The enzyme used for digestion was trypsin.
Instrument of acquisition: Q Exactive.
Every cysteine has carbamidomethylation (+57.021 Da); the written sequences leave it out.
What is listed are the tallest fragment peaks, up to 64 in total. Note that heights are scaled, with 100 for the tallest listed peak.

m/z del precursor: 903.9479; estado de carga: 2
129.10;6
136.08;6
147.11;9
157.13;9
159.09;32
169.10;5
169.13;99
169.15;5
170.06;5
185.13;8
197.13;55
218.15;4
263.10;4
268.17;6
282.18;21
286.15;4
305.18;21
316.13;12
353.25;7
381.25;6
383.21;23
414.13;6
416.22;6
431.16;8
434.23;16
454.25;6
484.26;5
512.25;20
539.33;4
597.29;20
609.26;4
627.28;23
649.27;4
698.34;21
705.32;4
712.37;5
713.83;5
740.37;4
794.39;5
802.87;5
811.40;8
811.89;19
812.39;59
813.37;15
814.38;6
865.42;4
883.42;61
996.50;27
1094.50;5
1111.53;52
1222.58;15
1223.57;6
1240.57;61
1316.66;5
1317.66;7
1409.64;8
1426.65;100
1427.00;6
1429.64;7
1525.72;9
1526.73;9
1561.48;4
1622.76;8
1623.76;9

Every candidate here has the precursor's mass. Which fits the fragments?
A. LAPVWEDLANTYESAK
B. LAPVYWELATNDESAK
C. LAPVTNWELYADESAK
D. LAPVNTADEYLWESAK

Option: A; peptide: LAPVWEDLANTYESAK.

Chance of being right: 0.99
Explained peaks:
| m/z | ion |
|---|---|
| 147.11 | y1 |
| 218.15 | y2 |
| 305.18 | y3 |
| 434.23 | y4 |
| 597.29 | y5 |
| 698.34 | y6 |
| 812.39 | y7 |
| 883.42 | y8 |
| 996.50 | y9 |
| 1111.53 | y10 |
| 1240.57 | y11 |
| 1426.65 | y12 |
| 713.83 | y12++ |
| 1525.72 | y13 |
| 1622.76 | y14 |
| 811.89 | y14++ |
| 185.13 | b2 |
| 282.18 | b3 |
| 381.25 | b4 |
| 811.40 | b7 |
| 129.10 | y1-H2O |
| 416.22 | y4-H2O |
| 1094.50 | y10-NH3 |
| 1409.64 | y12-NH3 |
| 705.32 | y12-NH3++ |
| 157.13 | a2 |
| 353.25 | a4 |
| 169.10 | internal-AP |
| 169.13 | internal-PV-CO |
| 197.13 | internal-PV |
| 268.17 | internal-APV |
| 286.15 | internal-VW |
| 316.13 | internal-WE |
| 383.21 | internal-PVW |
| 431.16 | internal-WED |
| 454.25 | internal-APVW |
| 512.25 | internal-PVWE |
| 627.28 | internal-PVWED |
| 740.37 | internal-PVWEDL |
| 136.08 | immonium Y |
| 159.09 | immonium W |
| 1526.73 | y13 isotope |
| 1623.76 | y14 isotope |